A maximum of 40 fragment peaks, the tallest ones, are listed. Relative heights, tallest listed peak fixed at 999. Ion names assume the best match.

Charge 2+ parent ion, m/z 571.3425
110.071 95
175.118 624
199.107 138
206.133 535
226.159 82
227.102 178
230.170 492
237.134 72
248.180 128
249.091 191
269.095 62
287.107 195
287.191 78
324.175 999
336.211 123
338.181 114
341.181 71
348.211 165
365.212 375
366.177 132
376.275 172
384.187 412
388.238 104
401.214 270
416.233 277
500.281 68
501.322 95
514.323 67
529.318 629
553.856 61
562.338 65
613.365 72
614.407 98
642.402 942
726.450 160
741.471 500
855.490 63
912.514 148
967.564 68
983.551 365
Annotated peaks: 175.12 = y1, 199.11 = int PE-CO, 227.10 = int PE, 230.17 = tag ion, 287.19 = b1, 384.19 = y3-NH3, 388.24 = a2, 401.21 = y3, 416.23 = b2, 500.28 = y4, 501.32 = a3, 529.32 = b3, 562.34 = precursor-H2O++, 613.37 = y5, 614.41 = a4, 642.40 = b4, 726.45 = y6, 741.47 = b5, 855.49 = y7, 967.56 = b7
Candidates:
1. [TMT6plex]-GELLVPER: 0.99
Molecular formula: C48[13C]4H89N12[15N]O15
Calculated mass: 1140.6706 Da
Precursor mass error: -0.1 ppm
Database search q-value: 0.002
Precursor neutral mass: 1140.670 Da

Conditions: Cleaved with trypsin. The data come from Orbitrap Fusion Lumos.